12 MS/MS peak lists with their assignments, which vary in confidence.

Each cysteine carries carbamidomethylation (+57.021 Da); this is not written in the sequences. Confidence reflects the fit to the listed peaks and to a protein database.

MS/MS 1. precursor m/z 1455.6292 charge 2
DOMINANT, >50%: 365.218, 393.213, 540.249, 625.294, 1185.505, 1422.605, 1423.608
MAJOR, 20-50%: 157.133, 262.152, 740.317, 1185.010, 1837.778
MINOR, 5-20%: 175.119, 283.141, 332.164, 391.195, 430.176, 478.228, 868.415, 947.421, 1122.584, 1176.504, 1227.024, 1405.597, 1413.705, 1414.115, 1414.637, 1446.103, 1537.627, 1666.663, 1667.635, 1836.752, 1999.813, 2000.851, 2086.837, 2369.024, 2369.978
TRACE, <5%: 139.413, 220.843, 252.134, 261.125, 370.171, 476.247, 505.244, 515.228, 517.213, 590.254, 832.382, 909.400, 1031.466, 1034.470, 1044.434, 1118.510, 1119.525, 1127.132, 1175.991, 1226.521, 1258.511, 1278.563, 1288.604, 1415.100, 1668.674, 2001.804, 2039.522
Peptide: QPAIMPGQ[Deamidated]SYGLEDGSCSYKDFSESR (confidence 0.70); alternatively Q[Deamidated]PAIMPGQSYGLEDGSCSYKDFSESR (confidence 0.25)
The fragments leave the site open.
Matched peaks, taking the likeliest candidate:
- 175.119: y1
- 262.152: y2
- 391.195: y3
- 478.228: y4
- 625.294: y5
- 740.317: y6
- 868.415: y7
- 1031.466: y8
- 1118.510: y9
- 1278.563: y10
- 1422.605: y12
- 1537.627: y13
- 1666.663: y14
- 1836.752: y16
- 1999.813: y17
- 2086.837: y18
- 2369.978: y21
- 1185.505: y21++
- 1405.597: y12-NH3
- 1176.504: y21-H2O++
- 393.213: b4-NH3
- 1423.608: y12 isotope

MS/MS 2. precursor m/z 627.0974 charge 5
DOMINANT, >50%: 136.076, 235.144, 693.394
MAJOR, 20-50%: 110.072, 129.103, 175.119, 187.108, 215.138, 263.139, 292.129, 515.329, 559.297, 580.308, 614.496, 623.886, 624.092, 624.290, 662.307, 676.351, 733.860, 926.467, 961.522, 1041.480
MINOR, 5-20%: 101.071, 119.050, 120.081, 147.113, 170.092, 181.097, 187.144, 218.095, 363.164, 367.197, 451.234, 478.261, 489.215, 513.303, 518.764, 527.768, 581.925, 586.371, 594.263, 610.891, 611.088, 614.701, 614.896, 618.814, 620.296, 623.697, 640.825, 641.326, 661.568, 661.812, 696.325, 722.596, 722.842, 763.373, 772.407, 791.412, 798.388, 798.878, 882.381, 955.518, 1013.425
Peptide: NMKDAKDKLESEM[Oxidation]EDAYHEHQANLLR (confidence 0.80); alternatively NM[Oxidation]KDAKDKLESEMEDAYHEHQANLLR (confidence 0.10)
The fragments leave the site open.
Matched peaks, taking the likeliest candidate:
- 175.119: y1
- 515.329: y4
- 586.371: y5
- 559.297: y9++
- 640.825: y10++
- 676.351: y11++
- 451.234: y11+++
- 733.860: y12++
- 798.388: y13++
- 489.215: b4
- 594.263: b15+++
- 882.381: b15-NH3++
- 218.095: a2
- 623.697: prec-NH3^5
- 101.071: immonium Q
- 110.072: immonium H
- 136.076: immonium Y
- 641.326: y10++ isotope

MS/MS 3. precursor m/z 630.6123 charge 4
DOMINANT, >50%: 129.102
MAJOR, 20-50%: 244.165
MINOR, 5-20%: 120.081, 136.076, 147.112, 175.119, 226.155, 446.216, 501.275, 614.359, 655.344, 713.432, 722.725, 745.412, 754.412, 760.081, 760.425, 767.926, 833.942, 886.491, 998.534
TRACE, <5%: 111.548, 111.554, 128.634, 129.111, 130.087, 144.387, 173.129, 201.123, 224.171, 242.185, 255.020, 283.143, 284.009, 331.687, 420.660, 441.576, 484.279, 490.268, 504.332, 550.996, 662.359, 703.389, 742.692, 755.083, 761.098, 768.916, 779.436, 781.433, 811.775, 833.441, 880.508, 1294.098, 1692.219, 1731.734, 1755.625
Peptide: IKIGLNSKMPSRFPPVVFYTPK (confidence 0.90)
Matched peaks:
- 147.112: y1
- 244.165: y2
- 655.344: y5
- 754.412: y6
- 767.926: y13++
- 833.441: y14++
- 703.389: y18+++
- 760.081: y20+++
- 242.185: b2
- 129.102: y1-H2O
- 130.087: y1-NH3
- 226.155: y2-H2O
- 490.268: y4-H2O
- 224.171: b2-H2O
- 120.081: immonium F
- 136.076: immonium Y
- 833.942: y14++ isotope

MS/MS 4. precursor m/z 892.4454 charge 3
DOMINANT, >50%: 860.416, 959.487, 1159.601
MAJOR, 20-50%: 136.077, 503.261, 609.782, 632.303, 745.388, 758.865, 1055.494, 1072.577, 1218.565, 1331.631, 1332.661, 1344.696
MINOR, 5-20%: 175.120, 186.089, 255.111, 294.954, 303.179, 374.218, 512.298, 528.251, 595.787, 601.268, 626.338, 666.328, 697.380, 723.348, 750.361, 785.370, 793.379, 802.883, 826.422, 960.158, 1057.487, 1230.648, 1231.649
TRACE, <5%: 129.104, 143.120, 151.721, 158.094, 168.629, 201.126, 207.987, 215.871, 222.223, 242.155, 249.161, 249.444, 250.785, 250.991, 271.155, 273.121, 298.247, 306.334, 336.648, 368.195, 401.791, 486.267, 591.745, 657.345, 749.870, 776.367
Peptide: [Carbamyl]-VKLQNAENDYINASLVDIEEAQR (confidence 0.90)
Matched peaks:
- 175.120: y1
- 303.179: y2
- 374.218: y3
- 503.261: y4
- 632.303: y5
- 745.388: y6
- 860.416: y7
- 959.487: y8
- 1072.577: y9
- 1159.601: y10
- 1230.648: y11
- 1344.696: y12
- 1055.494: b9
- 528.251: b9++
- 1218.565: b10
- 609.782: b10++
- 666.328: b11++
- 723.348: b12++
- 758.865: b13++
- 158.094: y1-NH3
- 601.268: b10-NH3++
- 749.870: b13-H2O++
- 750.361: b13-NH3++
- 793.379: b14-H2O++
- 186.089: int NA
- 201.126: int SL
- 255.111: int NAS-H2O
- 273.121: int NAS
- 136.077: immonium Y
- 1231.649: y11 isotope

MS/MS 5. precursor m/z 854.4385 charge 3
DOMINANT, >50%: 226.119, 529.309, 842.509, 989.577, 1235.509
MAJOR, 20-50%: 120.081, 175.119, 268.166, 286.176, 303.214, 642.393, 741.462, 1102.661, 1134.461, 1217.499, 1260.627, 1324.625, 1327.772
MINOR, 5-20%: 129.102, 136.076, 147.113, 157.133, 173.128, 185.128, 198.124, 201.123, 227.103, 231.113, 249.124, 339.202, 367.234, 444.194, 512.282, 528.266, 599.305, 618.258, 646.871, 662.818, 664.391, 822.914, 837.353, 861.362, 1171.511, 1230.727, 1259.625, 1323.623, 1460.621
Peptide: [Carbamyl]-KIEEAMDGSETPQLFTVLPEKR (confidence 0.90)
Matched peaks:
- 175.119: y1
- 303.214: y2
- 529.309: y4
- 642.393: y5
- 741.462: y6
- 842.509: y7
- 989.577: y8
- 1102.661: y9
- 1230.727: y10
- 1327.772: y11
- 664.391: y11++
- 512.282: y4-NH3
- 268.166: b2-NH3
- 1217.499: b11-NH3
- 173.128: int TV-CO
- 198.124: int PQ-CO
- 201.123: int TV
- 226.119: int PQ
- 227.103: int PE
- 231.113: int FT-H2O
- 249.124: int FT
- 339.202: int PQL
- 120.081: immonium F

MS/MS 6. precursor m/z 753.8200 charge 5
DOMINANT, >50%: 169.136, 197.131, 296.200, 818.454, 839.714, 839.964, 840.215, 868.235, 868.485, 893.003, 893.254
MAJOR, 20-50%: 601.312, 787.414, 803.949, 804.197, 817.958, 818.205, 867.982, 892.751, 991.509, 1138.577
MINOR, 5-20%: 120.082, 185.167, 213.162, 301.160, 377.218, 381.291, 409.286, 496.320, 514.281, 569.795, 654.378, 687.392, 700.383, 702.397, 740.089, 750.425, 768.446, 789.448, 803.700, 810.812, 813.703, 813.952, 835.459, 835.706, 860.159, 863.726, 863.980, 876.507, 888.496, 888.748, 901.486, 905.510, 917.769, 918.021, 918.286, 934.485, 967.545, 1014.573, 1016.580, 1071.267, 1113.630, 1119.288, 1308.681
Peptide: PVVLSGPSGAGKSTLLKRLLQEHSGIFGFSVSHTTR with an M+1 precursor (confidence 0.70); alternatively PVVLSGPSGAGKSTLLKRLLQ[Deamidated]EHSGIFGFSVSHTTR (confidence 0.20)
The extra dalton could be deamidation or an isotope peak.
Matched peaks, taking the likeliest candidate:
- 377.218: y3
- 514.281: y4
- 601.312: y5
- 301.160: y5++
- 700.383: y6
- 787.414: y7
- 934.485: y8
- 991.509: y9
- 1138.577: y10
- 569.795: y10++
- 1308.681: y12
- 905.510: y24+++
- 1071.267: y30+++
- 1119.288: y32+++
- 197.131: b2
- 296.200: b3
- 409.286: b4
- 496.320: b5
- 169.136: a2
- 381.291: a4
- 120.082: immonium F

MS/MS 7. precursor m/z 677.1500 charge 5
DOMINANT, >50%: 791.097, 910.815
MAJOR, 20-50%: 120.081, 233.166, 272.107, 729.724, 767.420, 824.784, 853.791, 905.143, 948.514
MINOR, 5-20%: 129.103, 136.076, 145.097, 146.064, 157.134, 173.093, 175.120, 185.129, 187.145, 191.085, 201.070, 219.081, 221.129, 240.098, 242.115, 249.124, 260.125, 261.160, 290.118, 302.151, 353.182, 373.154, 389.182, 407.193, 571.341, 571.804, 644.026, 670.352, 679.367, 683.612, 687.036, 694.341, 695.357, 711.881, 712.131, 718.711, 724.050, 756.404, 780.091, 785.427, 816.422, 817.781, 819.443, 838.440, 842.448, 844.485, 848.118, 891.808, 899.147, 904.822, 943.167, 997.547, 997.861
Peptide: MSATFIGNSTAIQELFKRISEQFTAMFRR with an M+1 precursor (confidence 0.25); alternatively MSATFIGN[Deamidated]STAIQELFKRISEQFTAMFRR (confidence 0.25); alternatively MSATFIGNSTAIQ[Deamidated]ELFKRISEQFTAMFRR (confidence 0.20); alternatively MSATFIGNSTAIQELFKRISEQ[Deamidated]FTAMFRR (confidence 0.15)
Matched peaks, taking the likeliest candidate:
- 175.120: y1
- 644.026: y15+++
- 687.036: y16+++
- 729.724: y17+++
- 767.420: y18+++
- 791.097: y19+++
- 824.784: y20+++
- 853.791: y21+++
- 891.808: y22+++
- 910.815: y23+++
- 948.514: y24+++
- 219.081: b2
- 290.118: b3
- 201.070: b2-H2O
- 272.107: b3-H2O
- 373.154: b4-H2O
- 191.085: a2
- 145.097: int AT-CO
- 157.134: int AI-CO
- 173.093: int AT
- 185.129: int AI
- 221.129: int TF-CO
- 233.166: int FI-CO
- 242.115: int SAT-H2O
- 249.124: int TF
- 260.125: int SAT
- 261.160: int FI
- 407.193: int SATF
- 120.081: immonium F

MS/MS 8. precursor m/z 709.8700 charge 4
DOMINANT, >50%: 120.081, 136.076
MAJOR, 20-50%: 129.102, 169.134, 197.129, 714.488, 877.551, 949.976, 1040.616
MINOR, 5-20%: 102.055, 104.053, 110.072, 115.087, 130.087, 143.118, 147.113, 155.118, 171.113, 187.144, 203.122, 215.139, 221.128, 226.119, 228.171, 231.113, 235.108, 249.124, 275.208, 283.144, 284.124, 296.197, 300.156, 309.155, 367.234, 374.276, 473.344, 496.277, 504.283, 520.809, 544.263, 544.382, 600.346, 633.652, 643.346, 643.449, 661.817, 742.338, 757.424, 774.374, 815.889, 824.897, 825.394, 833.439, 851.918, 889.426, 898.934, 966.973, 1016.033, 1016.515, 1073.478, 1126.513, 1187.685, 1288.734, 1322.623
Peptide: PVVAEFYGSKEDPQTFYYAVAVVKK with an M+1 precursor (confidence 0.90)
Matched peaks:
- 147.113: y1
- 275.208: y2
- 374.276: y3
- 473.344: y4
- 544.382: y5
- 643.449: y6
- 714.488: y7
- 877.551: y8
- 1040.616: y9
- 520.809: y9++
- 1187.685: y10
- 1288.734: y11
- 757.424: y13++
- 197.129: b2
- 296.197: b3
- 367.234: b4
- 496.277: b5
- 643.346: b6
- 1322.623: b12
- 661.817: b12++
- 774.374: b14++
- 824.897: b15++
- 129.102: y1-H2O
- 130.087: y1-NH3
- 815.889: b15-H2O++
- 889.426: b16-H2O++
- 169.134: a2
- 143.118: int VA-CO
- 171.113: int VA
- 221.128: int TF-CO
- 226.119: int PQ
- 228.171: int VK
- 231.113: int TF-H2O
- 235.108: int YA
- 249.124: int TF
- 300.156: int VAE
- 102.055: immonium E
- 120.081: immonium F
- 136.076: immonium Y
- 825.394: b15++ isotope

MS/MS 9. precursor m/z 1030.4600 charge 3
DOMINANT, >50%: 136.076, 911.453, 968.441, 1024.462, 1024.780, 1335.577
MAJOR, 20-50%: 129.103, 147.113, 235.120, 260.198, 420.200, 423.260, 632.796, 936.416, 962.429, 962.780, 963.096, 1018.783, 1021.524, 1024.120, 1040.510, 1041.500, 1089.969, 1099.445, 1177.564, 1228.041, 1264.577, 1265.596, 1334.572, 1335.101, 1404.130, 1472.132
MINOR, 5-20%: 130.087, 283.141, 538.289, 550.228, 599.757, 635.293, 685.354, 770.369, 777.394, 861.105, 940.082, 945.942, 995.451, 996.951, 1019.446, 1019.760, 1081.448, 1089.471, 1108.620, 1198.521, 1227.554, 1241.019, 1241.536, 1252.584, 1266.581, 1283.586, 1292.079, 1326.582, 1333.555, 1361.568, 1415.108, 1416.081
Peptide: NAPHSQGEYDVYSTFQSHEPEFDYLK with an M+1 precursor (confidence 0.90)
Matched peaks:
- 147.113: y1
- 260.198: y2
- 423.260: y3
- 538.289: y4
- 685.354: y5
- 911.453: y7
- 1040.510: y8
- 1177.564: y9
- 1264.577: y10
- 632.796: y10++
- 770.369: y12++
- 945.942: y15++
- 995.451: y16++
- 1227.554: y20++
- 1335.101: y22++
- 968.441: y24+++
- 283.141: b3
- 420.200: b4
- 635.293: b6
- 1099.445: b10
- 550.228: b10++
- 1198.521: b11
- 599.757: b11++
- 1361.568: b12
- 1089.471: b19++
- 1333.555: b23++
- 1415.108: b24++
- 129.103: y1-H2O
- 130.087: y1-NH3
- 1326.582: y22-NH3++
- 1081.448: b10-H2O
- 1024.120: prec-H2O+++
- 1024.462: prec-NH3+++
- 235.120: int PH
- 136.076: immonium Y
- 1089.969: b19++ isotope

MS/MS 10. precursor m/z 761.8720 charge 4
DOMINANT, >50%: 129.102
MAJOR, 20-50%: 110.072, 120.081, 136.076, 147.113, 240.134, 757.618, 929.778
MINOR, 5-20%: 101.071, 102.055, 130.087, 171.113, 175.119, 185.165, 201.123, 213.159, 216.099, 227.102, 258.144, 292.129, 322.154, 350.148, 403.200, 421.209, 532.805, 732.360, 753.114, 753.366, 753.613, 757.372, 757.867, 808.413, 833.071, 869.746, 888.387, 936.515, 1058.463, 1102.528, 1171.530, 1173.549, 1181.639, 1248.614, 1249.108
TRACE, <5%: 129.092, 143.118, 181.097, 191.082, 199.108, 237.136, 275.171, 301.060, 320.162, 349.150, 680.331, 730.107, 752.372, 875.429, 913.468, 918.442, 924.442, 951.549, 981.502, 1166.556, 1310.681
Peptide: EKYQEEFEHFQQELDKKKEEFQK (confidence 0.90)
Matched peaks:
- 147.113: y1
- 275.171: y2
- 680.331: y5
- 808.413: y6
- 936.515: y7
- 532.805: y8++
- 981.502: y15++
- 1248.614: y19++
- 875.429: y20+++
- 929.778: y21+++
- 258.144: b2
- 421.209: b3
- 129.102: y1-H2O
- 130.087: y1-NH3
- 240.134: b2-H2O
- 403.200: b3-H2O
- 102.055: a1
- 757.372: prec-H2O++++
- 757.618: prec-NH3++++
- 292.129: int YQ
- 101.071: immonium Q
- 110.072: immonium H
- 120.081: immonium F
- 136.076: immonium Y
- 757.867: prec-NH3++++ isotope
- 1249.108: y19++ isotope

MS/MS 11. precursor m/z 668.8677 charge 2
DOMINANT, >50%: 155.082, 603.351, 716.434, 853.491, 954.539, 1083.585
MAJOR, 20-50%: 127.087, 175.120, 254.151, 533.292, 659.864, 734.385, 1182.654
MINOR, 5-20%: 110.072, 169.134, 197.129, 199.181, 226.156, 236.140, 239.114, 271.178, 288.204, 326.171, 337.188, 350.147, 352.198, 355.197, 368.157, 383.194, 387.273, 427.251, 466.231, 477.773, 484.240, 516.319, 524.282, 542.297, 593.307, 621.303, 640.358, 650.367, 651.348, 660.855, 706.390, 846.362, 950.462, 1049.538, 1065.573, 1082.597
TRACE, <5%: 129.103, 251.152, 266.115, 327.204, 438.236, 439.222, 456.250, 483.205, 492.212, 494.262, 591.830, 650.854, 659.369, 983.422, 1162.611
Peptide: GPVQ[Deamidated]THISEVIR (confidence 0.99)
Matched peaks:
- 175.120: y1
- 288.204: y2
- 387.273: y3
- 516.319: y4
- 603.351: y5
- 716.434: y6
- 853.491: y7
- 427.251: y7++
- 954.539: y8
- 477.773: y8++
- 1083.585: y9
- 542.297: y9++
- 1182.654: y10
- 591.830: y10++
- 640.358: y11++
- 155.082: b2
- 254.151: b3
- 383.194: b4
- 484.240: b5
- 621.303: b6
- 734.385: b7
- 950.462: b9
- 1049.538: b10
- 1162.611: b11
- 271.178: y2-NH3
- 1065.573: y9-H2O
- 533.292: y9-H2O++
- 236.140: b3-H2O
- 466.231: b5-H2O
- 127.087: a2
- 226.156: a3
- 355.197: a4
- 456.250: a5
- 593.307: a6
- 706.390: a7
- 659.864: prec-H2O++
- 169.134: int PV-CO
- 197.129: int PV
- 239.114: int TH
- 251.152: int HI
- 326.171: int PVQ[Deamidated]
- 350.147: int Q[Deamidated]TH-H2O
- 352.198: int THI
- 368.157: int Q[Deamidated]TH
- 110.072: immonium H

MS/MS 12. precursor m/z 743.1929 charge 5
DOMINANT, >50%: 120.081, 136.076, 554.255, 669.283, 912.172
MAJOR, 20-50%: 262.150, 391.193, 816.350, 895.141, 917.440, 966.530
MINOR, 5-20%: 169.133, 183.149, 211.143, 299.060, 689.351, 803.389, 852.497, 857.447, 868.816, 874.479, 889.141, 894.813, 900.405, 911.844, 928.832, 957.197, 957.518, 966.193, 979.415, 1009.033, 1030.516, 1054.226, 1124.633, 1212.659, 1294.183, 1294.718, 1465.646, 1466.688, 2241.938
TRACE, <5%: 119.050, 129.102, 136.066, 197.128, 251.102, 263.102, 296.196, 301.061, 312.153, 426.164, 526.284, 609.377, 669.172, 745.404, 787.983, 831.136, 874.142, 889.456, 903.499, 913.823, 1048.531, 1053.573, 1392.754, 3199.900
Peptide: IPVDTYNNILTVLKLKHFHPLFEYFDYESR (confidence 0.90)
Matched peaks:
- 262.150: y2
- 391.193: y3
- 554.255: y4
- 669.283: y5
- 816.350: y6
- 979.415: y7
- 1465.646: y11
- 894.813: y21+++
- 211.143: b2
- 526.284: b5
- 689.351: b6
- 803.389: b7
- 917.440: b8
- 1030.516: b9
- 868.816: b22+++
- 911.844: b23+++
- 966.193: b24+++
- 1053.573: b26+++
- 900.405: b8-NH3
- 183.149: a2
- 169.133: int PV-CO
- 197.128: int PV
- 263.102: int FD
- 312.153: int PVD
- 426.164: int YFD
- 120.081: immonium F
- 136.076: immonium Y
- 895.141: y21+++ isotope
- 912.172: b23+++ isotope
- 966.530: b24+++ isotope

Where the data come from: Organism of origin: Homo sapiens. Digestion was done with trypsin. Acquired with HCD fragmentation.